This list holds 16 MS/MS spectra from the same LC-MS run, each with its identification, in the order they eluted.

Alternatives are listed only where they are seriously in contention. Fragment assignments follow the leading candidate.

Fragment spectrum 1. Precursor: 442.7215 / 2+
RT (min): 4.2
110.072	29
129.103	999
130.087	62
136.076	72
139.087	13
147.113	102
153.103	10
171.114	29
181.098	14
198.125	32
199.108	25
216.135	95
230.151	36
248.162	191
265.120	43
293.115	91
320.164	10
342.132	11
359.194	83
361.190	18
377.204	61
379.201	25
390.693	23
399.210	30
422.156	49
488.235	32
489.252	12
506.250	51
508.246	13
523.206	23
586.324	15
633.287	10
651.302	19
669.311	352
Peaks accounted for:
  129.103 y(1)-H2O
  130.087 y(1)-NH3
  136.076 Y immonium
  147.113 y(1)
  198.125 b(2)-H2O
  199.108 b(2)-NH3
  216.135 b(2)
  230.151 y(2)-H2O
  248.162 y(2)
  265.120 internal YE-CO
  293.115 internal YE
  359.194 y(3)-H2O
  361.190 b(3)-H2O
  377.204 y(3)
  379.201 b(3)
  390.693 y(6)-NH3²⁺
  399.210 y(6)²⁺
  422.156 internal YEE
  488.235 y(4)-H2O
  506.250 y(4)
  508.246 b(4)
  523.206 internal YEET
  651.302 y(5)-H2O
  669.311 y(5)
Best hit: SKYEETK 99%
Molecular formula: C38H61N9O15
Order taken from the database: none

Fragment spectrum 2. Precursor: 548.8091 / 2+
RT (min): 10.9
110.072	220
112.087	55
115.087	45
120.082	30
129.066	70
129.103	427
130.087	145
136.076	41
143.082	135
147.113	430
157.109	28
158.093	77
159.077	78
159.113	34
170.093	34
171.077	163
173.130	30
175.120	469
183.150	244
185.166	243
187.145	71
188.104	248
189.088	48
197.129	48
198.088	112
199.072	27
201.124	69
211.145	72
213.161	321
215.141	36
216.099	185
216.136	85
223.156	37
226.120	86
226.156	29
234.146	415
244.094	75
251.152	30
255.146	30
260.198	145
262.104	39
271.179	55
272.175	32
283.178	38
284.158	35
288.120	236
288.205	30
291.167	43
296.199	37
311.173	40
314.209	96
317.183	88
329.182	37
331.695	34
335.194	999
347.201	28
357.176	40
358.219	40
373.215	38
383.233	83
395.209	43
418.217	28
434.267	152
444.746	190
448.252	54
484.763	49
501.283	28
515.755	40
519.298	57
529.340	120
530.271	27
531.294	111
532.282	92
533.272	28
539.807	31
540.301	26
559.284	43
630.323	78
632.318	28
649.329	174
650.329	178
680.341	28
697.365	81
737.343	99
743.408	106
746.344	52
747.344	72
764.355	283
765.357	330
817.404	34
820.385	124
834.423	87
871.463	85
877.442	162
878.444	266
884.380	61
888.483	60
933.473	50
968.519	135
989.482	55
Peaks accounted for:
  112.087 R-NH3 immonium
  157.109 y(1)-H2O
  158.093 y(1)-NH3
  175.120 y(1)
  226.156 b(2)
  255.146 y(2)-NH3
  272.175 y(2)
  484.763 y(9)²⁺
  539.807 precursor-H2O²⁺
  540.301 precursor-NH3²⁺
  559.284 y(5)
  630.323 y(6)
  743.408 y(7)
  871.463 y(8)
  968.519 y(9)
Best hit: KPQLAGETPR 90%
Molecular formula: C47H81N15O15
Order taken from the database: G6-T8

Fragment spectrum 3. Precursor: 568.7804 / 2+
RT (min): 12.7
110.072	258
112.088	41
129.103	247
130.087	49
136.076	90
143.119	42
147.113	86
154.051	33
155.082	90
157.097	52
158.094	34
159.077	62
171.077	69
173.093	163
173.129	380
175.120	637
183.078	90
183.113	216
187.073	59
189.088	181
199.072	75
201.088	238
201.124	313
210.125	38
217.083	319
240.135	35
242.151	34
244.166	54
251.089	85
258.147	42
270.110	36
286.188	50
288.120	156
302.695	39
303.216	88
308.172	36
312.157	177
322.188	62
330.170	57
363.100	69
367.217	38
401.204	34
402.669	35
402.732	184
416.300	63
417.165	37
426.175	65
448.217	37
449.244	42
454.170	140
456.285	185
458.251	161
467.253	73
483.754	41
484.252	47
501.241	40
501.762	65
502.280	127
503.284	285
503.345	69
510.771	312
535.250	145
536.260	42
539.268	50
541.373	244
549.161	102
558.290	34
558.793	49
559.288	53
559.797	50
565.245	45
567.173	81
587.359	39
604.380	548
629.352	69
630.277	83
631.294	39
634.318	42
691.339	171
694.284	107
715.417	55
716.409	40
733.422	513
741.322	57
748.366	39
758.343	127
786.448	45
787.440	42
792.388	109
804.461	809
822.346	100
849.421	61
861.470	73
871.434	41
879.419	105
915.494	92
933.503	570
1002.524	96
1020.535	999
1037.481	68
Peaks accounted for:
  112.088 R-NH3 immonium
  129.103 a(2)
  157.097 b(2)
  158.094 y(1)-NH3
  175.120 y(1)
  240.135 b(3)-H2O
  258.147 b(3)
  448.217 y(4)
  535.250 y(5)
  634.318 y(6)
  691.339 y(7)
  792.388 y(8)
  879.419 y(9)
  1037.481 y(11)
Best hit: VGTSTGVSASDR 90%
Molecular formula: C44H77N15O20
Order taken from the database: A9-D11

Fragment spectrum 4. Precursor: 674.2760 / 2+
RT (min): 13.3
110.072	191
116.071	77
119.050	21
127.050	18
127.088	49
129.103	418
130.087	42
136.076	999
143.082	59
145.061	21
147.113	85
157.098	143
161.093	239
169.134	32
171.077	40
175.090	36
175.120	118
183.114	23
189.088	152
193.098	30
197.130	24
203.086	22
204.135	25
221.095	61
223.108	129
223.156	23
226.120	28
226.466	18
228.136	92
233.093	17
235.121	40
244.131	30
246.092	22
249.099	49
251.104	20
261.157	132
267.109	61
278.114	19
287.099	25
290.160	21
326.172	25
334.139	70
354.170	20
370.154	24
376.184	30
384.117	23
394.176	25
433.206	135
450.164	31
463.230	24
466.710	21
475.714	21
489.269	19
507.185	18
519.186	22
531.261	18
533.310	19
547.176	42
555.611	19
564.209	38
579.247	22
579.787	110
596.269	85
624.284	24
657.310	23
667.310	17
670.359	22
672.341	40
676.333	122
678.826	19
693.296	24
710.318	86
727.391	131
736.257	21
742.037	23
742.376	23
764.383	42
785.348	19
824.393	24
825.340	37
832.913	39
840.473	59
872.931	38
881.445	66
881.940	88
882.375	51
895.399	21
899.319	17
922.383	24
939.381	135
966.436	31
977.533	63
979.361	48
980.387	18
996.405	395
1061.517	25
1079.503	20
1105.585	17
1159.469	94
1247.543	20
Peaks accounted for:
  129.103 y(1)-H2O
  130.087 y(1)-NH3
  136.076 Y immonium
  147.113 y(1)
  161.093 a(2)
  171.077 b(2)-H2O
  189.088 b(2)
  193.098 internal YG-CO
  221.095 internal YG
  223.108 internal SY-CO
  233.093 internal SY-H2O
  244.131 y(2)-NH3
  251.104 internal SY
  261.157 y(2)
  278.114 internal NY
  287.099 internal GDN
  334.139 b(3)-H2O
  376.184 y(3)
  433.206 y(4)
  450.164 internal GDNY
  579.247 y(5)-NH3
  596.269 y(5)
  710.318 y(6)
  825.340 y(7)
  939.381 y(9)
  996.405 y(10)
  1159.469 y(11)
Best hit: TSYGGGDNYGDNK 99%
Molecular formula: C55H78N16O24
Order taken from the database: T1-S2

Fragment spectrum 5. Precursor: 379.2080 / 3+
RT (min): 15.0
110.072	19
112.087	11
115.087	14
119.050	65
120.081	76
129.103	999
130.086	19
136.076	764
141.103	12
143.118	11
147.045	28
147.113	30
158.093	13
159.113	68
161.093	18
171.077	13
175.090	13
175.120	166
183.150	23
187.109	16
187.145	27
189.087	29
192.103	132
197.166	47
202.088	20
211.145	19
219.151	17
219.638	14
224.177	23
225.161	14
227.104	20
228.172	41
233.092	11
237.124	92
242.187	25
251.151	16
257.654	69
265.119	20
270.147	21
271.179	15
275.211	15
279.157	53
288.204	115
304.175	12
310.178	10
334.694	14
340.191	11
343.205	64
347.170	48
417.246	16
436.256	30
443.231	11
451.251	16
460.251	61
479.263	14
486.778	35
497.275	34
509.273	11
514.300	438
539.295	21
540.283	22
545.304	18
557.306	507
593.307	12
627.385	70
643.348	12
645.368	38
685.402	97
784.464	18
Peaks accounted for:
  112.087 R-NH3 immonium
  136.076 Y immonium
  158.093 y(1)-NH3
  159.113 internal SV-CO
  161.093 internal TS-CO
  171.077 internal TS-H2O
  175.120 y(1)
  183.150 internal PL-CO
  187.109 internal SV
  189.087 internal TS
  211.145 internal PL
  228.172 internal VK
  237.124 a(2)
  265.119 b(2)
  279.157 y(5)²⁺
  334.694 y(6)-NH3²⁺
  343.205 y(6)²⁺
  347.170 y(3)
  436.256 y(8)²⁺
  443.231 y(4)-NH3
  460.251 y(4)
  486.778 y(9)²⁺
  539.295 y(5)-H2O
  540.283 y(5)-NH3
  557.306 y(5)
  685.402 y(6)
  784.464 y(7)
Best hit: YTSVKPLGDR 99%
Molecular formula: C50H82N14O16
Order taken from the database: G8-D9

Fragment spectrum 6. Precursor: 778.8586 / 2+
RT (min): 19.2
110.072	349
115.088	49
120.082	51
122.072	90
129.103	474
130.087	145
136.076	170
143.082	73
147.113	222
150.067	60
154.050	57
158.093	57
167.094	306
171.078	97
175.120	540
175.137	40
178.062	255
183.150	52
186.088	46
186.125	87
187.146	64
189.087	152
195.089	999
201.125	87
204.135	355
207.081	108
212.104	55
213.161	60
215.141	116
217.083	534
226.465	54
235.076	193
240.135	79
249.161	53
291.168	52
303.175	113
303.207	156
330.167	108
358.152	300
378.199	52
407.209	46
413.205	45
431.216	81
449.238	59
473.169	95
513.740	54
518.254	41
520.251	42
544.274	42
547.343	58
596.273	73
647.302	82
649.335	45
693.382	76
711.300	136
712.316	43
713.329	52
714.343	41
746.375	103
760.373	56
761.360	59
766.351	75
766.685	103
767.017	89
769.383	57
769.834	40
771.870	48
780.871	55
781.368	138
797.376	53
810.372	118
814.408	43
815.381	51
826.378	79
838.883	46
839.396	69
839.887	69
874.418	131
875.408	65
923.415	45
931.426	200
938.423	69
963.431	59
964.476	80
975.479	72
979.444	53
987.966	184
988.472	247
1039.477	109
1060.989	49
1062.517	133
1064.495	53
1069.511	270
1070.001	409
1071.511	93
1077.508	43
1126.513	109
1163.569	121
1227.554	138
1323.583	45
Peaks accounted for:
  129.103 y(1)-H2O
  130.087 y(1)-NH3
  147.113 y(1)
  186.125 y(2)-H2O
  189.087 a(2)
  204.135 y(2)
  217.083 b(2)
  291.168 y(3)
  330.167 b(3)
  378.199 y(4)
  413.205 b(4)-H2O
  431.216 b(4)
  449.238 y(5)
  596.273 y(6)
  647.302 y(7)-CH4SO
  711.300 y(7)
  746.375 y(8)-CH4SO
  810.372 y(8)
  938.423 y(9)
  975.479 y(10)-CH4SO
  1039.477 y(10)
  1062.517 y(11)-CH4SO
  1126.513 y(11)
  1227.554 y(12)
Best hit: SEITSTQVDM[+15.9949]ASSGK 99%
Molecular formula: C61H105N17O28S
Order taken from the database: S1-E2

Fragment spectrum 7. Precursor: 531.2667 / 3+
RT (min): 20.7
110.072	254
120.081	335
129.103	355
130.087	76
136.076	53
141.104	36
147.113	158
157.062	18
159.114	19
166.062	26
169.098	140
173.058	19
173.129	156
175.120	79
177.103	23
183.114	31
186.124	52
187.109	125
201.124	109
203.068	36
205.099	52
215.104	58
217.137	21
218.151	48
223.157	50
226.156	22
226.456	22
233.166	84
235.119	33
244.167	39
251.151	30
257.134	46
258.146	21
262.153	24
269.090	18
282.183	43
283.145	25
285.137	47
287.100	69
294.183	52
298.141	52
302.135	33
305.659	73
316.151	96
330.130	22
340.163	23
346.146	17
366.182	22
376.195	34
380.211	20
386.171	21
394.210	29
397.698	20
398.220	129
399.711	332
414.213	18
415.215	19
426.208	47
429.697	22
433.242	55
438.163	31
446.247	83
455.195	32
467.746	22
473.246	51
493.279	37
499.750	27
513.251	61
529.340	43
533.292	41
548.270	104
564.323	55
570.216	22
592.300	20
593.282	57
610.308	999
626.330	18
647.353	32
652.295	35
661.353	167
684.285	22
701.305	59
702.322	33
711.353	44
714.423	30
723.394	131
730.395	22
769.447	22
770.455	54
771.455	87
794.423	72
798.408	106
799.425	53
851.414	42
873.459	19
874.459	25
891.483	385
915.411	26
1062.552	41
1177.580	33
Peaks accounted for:
  110.072 H immonium
  175.120 y(1)
  257.134 y(4)²⁺
  262.153 y(2)
  282.183 internal AIP
  287.100 internal DGN
  305.659 y(5)²⁺
  330.130 internal DVD
  376.195 y(3)
  386.171 internal VDGN
  513.251 y(4)
  592.300 y(5)-H2O
  593.282 y(5)-NH3
  610.308 y(5)
  723.394 y(6)
  794.423 y(7)
Best hit: IPDVDGNSAIPHNSR 99%
Molecular formula: C66H106N22O24
Order taken from the database: I1-S8

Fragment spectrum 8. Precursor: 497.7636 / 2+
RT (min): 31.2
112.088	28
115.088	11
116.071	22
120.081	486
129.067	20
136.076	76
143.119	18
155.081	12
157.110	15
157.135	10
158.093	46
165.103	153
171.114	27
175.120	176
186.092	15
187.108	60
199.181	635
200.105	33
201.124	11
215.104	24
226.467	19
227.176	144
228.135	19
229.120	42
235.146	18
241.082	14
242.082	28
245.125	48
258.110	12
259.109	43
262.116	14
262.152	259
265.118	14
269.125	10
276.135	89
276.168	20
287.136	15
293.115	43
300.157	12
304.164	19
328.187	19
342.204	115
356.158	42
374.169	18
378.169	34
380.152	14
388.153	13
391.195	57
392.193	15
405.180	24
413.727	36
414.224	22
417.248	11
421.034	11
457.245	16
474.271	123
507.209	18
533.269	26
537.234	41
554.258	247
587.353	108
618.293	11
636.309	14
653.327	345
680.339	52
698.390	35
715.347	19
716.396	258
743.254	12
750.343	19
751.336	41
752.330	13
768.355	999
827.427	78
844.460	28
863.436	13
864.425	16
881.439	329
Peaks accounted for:
  112.088 R-NH3 immonium
  136.076 Y immonium
  157.110 y(1)-H2O
  158.093 y(1)-NH3
  175.120 y(1)
  187.108 internal DV-CO
  199.181 a(2)
  201.124 internal LD-CO
  215.104 internal DV
  227.176 b(2)
  229.120 internal LD
  245.125 y(2)-NH3
  262.152 y(2)
  265.118 internal YE-CO
  293.115 internal YE
  328.187 internal LDV
  342.204 b(3)
  374.169 y(3)-NH3
  378.169 internal DVY
  391.195 y(3)
  507.209 internal DVYE
  537.234 y(4)-NH3
  554.258 y(4)
  653.327 y(5)
  750.343 y(6)-H2O
  768.355 y(6)
  863.436 y(7)-H2O
  881.439 y(7)
Best hit: ILDVYESR 85%; LLDVYESR 15%
The sequence fits with Ile and with Leu.
Molecular formula: C44H71N11O15
Order taken from the database: none

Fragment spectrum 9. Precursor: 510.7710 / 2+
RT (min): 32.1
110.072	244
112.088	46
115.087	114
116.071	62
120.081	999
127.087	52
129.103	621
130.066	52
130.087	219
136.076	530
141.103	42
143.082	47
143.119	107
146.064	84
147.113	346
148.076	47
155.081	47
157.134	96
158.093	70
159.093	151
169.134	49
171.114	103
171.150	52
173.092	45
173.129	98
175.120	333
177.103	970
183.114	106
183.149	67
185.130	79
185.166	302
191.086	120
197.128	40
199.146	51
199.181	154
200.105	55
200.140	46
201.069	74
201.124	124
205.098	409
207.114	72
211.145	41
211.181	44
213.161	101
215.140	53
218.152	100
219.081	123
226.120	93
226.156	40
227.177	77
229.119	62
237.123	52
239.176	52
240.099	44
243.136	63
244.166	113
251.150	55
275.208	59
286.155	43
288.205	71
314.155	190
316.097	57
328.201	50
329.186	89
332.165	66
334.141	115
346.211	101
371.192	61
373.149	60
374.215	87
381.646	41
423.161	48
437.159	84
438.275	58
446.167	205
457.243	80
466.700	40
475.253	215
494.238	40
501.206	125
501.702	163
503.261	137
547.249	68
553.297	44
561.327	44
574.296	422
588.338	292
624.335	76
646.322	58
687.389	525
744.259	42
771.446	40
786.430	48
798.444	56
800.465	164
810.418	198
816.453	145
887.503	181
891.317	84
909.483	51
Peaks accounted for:
  120.081 F immonium
  129.103 y(1)-H2O
  130.087 y(1)-NH3
  147.113 y(1)
  177.103 a(2)
  200.140 y(2)-H2O
  201.124 y(2)-NH3
  205.098 b(2)
  218.152 y(2)
  286.155 y(5)-NH3²⁺
  328.201 y(3)-H2O
  329.186 y(3)-NH3
  334.141 b(3)
  346.211 y(3)
  371.192 internal IEQ
  457.243 y(4)-H2O
  475.253 y(4)
  588.338 y(5)
  798.444 y(7)-H2O
  816.453 y(7)
Best hit: GFEVIEQAK 99%
Molecular formula: C46H73N11O15
Order taken from the database: G1-F2

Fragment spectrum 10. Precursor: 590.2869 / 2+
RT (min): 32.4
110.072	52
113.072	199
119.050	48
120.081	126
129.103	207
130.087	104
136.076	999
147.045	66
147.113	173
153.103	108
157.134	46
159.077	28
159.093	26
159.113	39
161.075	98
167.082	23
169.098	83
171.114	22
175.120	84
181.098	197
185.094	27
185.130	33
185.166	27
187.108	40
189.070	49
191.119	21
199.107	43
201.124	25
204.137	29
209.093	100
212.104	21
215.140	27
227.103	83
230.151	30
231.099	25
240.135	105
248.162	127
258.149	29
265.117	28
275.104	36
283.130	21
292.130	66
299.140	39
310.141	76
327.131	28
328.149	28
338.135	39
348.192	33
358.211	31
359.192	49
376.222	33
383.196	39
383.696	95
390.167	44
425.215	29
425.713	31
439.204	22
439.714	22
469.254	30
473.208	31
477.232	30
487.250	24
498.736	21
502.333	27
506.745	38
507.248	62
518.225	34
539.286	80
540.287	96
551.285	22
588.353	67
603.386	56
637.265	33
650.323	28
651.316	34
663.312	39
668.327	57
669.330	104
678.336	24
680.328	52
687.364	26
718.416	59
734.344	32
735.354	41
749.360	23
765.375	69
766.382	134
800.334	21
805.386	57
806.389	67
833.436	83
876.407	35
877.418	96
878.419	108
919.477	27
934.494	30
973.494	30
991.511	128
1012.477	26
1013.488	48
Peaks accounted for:
  161.075 a(2)
  175.120 y(1)
  189.070 b(2)
  487.250 y(9)-H2O²⁺
  502.333 y(4)
  603.386 y(5)
  718.416 y(6)
  833.436 y(7)
  934.494 y(8)
  973.494 y(9)-H2O
  991.511 y(9)
Best hit: GMGTDDTTLIR 90%
Molecular formula: C47H82N14O19S
Order taken from the database: G1-M2, T8-I10

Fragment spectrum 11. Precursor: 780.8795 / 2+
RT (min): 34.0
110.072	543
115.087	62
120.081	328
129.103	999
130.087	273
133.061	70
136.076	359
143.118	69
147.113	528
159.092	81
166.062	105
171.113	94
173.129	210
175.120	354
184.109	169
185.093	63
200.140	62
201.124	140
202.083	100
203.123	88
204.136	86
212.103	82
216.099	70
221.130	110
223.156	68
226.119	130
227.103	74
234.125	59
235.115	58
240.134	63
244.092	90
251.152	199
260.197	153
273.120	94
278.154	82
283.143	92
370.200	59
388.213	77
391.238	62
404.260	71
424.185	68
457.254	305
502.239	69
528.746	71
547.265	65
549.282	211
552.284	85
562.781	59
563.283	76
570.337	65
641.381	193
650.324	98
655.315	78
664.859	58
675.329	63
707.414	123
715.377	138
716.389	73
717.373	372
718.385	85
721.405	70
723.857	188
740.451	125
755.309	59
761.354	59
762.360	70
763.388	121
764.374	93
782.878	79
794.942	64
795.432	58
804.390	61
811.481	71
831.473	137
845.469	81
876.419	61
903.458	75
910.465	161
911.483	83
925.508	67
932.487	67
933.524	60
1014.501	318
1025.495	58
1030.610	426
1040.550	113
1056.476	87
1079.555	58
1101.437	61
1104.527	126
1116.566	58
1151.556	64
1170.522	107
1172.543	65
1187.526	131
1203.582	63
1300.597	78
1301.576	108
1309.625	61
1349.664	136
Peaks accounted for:
  110.072 H immonium
  120.081 F immonium
  129.103 y(1)-H2O
  130.087 y(1)-NH3
  136.076 Y immonium
  147.113 y(1)
  184.109 a(2)
  212.103 b(2)
  260.197 y(2)
  391.238 y(3)
  547.265 b(5)
  650.324 y(5)-NH3
  675.329 y(11)²⁺
  723.857 y(12)²⁺
  755.309 internal PSYFEM
  1014.501 y(8)
  1151.556 y(9)
  1170.522 b(10)
  1301.576 b(11)
  1349.664 y(11)
Best hit: NPPTHPSYFEMIK 99%
Molecular formula: C72H105N17O20S
Order taken from the database: P3-T4, P6-E10

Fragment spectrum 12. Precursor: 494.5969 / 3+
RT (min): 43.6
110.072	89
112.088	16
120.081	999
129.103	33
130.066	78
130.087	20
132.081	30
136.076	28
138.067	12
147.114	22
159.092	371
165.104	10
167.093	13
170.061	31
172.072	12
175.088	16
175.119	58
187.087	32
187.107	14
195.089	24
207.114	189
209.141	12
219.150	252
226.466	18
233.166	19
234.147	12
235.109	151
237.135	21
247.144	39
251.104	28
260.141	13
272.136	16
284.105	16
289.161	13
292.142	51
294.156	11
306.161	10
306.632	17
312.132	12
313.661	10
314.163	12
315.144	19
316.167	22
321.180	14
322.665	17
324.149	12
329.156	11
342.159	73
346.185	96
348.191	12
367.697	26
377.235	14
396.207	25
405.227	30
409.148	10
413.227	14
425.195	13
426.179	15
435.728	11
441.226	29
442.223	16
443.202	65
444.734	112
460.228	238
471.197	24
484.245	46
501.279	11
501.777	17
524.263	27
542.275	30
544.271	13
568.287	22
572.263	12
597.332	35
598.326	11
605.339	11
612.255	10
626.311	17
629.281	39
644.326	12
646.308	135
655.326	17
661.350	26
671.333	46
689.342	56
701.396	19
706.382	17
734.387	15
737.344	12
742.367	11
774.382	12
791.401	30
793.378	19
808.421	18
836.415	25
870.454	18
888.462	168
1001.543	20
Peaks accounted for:
  110.072 H immonium
  120.081 F immonium
  129.103 y(1)-H2O
  130.087 y(1)-NH3
  136.076 Y immonium
  147.114 y(1)
  167.093 internal GH-CO
  187.107 internal VS
  195.089 internal GH
  207.114 internal SF-CO
  219.150 a(2)
  234.147 y(2)
  235.109 internal SF
  247.144 b(2)
  251.104 internal YS
  292.142 internal PGH
  316.167 b(3)-H2O
  321.180 y(3)
  348.191 internal SFL
  367.697 y(6)²⁺
  396.207 y(7)²⁺
  405.227 internal LPGH
  435.728 y(8)-H2O²⁺
  444.734 y(8)²⁺
  484.245 y(4)
  501.279 y(9)²⁺
  568.287 internal PGHIY
  597.332 y(5)
  655.326 internal PGHIYS
  734.387 y(6)
  774.382 y(7)-NH3
  791.401 y(7)
  870.454 y(8)-H2O
  888.462 y(8)
  1001.543 y(9)
Best hit: FVSFLPGHIYSSK 99%
Molecular formula: C72H104N16O18
Order taken from the database: F1-V2, S3-F4

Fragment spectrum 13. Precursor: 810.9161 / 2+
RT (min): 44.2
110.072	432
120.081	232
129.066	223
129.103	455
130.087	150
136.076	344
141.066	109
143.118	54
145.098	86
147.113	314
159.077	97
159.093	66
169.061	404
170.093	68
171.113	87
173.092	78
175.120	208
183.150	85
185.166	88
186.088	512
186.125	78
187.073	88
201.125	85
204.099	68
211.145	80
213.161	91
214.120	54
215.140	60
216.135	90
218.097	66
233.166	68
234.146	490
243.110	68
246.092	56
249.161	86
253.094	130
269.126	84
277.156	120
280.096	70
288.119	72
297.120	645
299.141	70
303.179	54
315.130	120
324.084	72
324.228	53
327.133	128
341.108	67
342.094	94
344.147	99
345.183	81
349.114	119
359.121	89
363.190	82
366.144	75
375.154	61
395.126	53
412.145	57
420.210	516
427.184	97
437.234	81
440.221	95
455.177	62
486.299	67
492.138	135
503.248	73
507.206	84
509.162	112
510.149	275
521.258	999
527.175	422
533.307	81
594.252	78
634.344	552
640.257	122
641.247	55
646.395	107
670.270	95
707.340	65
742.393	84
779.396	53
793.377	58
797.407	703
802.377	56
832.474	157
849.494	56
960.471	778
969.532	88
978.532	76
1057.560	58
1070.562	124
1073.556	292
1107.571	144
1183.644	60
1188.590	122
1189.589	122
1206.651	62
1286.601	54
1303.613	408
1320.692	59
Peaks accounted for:
  120.081 F immonium
  129.103 y(1)-H2O
  130.087 y(1)-NH3
  145.098 a(2)
  147.113 y(1)
  173.092 b(2)
  201.125 y(2)-NH3
  832.474 y(8)-NH3
  849.494 y(8)
  978.532 y(9)
  1107.571 y(10)
  1189.589 y(11)-NH3
  1206.651 y(11)
  1320.692 y(12)
Best hit: TAQNVEEAFIQTAAK 90%
Molecular formula: C70H113N19O25
Order taken from the database: T1-A2, A8-A14

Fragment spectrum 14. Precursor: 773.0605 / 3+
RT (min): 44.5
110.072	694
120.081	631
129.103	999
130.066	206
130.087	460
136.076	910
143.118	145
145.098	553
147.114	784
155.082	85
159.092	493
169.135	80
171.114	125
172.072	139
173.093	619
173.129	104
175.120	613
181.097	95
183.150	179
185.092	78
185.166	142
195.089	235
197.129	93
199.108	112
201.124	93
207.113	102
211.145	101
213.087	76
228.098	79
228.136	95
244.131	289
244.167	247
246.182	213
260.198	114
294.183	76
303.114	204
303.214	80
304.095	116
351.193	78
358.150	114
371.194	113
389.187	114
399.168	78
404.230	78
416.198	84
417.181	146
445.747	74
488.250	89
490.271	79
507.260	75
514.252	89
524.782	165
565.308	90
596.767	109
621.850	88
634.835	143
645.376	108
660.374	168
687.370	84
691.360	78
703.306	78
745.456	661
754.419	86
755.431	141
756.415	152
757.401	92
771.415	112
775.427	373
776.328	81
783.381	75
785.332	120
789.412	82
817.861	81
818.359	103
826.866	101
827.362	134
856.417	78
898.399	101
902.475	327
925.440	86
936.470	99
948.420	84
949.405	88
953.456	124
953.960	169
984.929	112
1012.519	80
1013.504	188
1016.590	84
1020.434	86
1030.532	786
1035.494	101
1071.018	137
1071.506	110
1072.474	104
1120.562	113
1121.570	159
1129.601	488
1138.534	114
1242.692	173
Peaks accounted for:
  110.072 H immonium
  120.081 F immonium
  159.092 W immonium
  175.120 y(1)
  404.230 b(7)²⁺
  445.747 b(8)-H2O²⁺
  490.271 b(9)²⁺
  524.782 b(10)-H2O²⁺
  691.360 b(13)²⁺
  789.412 y(7)
  936.470 y(8)
  1138.534 y(10)
Best hit: RLTGLHETASISDFSWGVANR 90%
Molecular formula: C101H157N31O32
Order taken from the database: R1-E7, T8-A9, S10-I11, S12-D13, S15-N20

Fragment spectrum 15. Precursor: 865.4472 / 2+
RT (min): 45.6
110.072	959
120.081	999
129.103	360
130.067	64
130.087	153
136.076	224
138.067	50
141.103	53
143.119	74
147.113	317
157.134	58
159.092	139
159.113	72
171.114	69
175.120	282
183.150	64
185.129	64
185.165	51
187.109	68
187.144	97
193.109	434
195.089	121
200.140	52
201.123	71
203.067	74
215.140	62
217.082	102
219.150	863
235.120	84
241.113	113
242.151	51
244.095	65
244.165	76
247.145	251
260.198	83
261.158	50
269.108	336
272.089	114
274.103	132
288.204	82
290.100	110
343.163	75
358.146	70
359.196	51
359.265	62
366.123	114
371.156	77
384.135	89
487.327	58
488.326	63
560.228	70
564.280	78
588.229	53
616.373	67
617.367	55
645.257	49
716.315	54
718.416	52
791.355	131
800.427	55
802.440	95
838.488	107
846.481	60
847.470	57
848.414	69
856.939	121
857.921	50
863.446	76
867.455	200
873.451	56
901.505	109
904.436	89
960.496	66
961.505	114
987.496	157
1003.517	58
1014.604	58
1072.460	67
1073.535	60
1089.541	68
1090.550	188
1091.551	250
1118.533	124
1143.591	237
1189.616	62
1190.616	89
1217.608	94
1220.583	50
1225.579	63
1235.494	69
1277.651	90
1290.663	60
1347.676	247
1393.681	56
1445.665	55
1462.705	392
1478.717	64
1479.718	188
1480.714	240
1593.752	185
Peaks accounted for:
  129.103 y(1)-H2O
  130.087 y(1)-NH3
  147.113 y(1)
  157.134 a(2)
  185.129 b(2)
  242.151 b(3)
  359.265 y(3)
  616.373 y(5)
  716.315 b(7)
  802.440 y(7)
  856.939 precursor-NH3²⁺
  901.505 y(8)
  1225.579 b(12)-NH3
Best hit: LAGSEEEIVADQELVK 90%
Molecular formula: C74H124N18O29
Order taken from the database: L1-A2, S4-E7, A10-D11, Q12-E13, L14-V15
Probable co-eluting peptide: HMDGFGVNTYTFVSR [z=2] - y(1) 175.120, b(2) 269.108, b(3) 384.135, b(5) 588.229, y(7) 873.451, y(8) 987.496, y(10) 1143.591, y(11) 1290.663, y(12) 1347.676, y(13) 1462.705, y(14) 1593.752

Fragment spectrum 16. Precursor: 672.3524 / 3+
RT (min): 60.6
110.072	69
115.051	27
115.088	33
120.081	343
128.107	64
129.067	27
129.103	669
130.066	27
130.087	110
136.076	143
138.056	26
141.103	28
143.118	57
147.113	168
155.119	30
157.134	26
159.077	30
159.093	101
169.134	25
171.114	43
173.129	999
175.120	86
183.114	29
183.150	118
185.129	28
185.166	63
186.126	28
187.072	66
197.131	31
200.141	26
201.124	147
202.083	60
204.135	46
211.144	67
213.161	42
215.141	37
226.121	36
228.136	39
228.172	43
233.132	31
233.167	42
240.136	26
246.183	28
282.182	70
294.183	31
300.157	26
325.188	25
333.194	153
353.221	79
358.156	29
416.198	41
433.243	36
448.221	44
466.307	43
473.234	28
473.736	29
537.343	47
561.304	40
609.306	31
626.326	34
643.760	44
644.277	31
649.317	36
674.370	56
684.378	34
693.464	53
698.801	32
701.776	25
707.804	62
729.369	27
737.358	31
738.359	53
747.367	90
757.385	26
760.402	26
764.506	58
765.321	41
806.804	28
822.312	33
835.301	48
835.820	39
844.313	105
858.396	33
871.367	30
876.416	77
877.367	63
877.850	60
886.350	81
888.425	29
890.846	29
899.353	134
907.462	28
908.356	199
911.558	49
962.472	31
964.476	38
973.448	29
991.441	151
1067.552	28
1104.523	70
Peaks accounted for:
  129.103 y(1)-H2O
  130.087 y(1)-NH3
  147.113 y(1)
  159.093 W immonium
  211.144 b(2)-NH3
  228.172 b(2)
  282.182 b(6)-NH3²⁺
  333.194 y(2)
  448.221 y(3)
  561.304 y(4)
  693.464 b(7)
  729.369 y(6)-H2O
  747.367 y(6)
  764.506 b(8)
  858.396 y(7)-H2O
  876.416 y(7)
  991.441 y(8)
  1104.523 y(9)
Best hit: VKPLAALAM[+15.9949]IDEGELDWK 99%
Molecular formula: C91H147N21O28S
Order taken from the database: V1-K2, P3-L7, G13-E14

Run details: Digestion protease: trypsin. These are HCD spectra.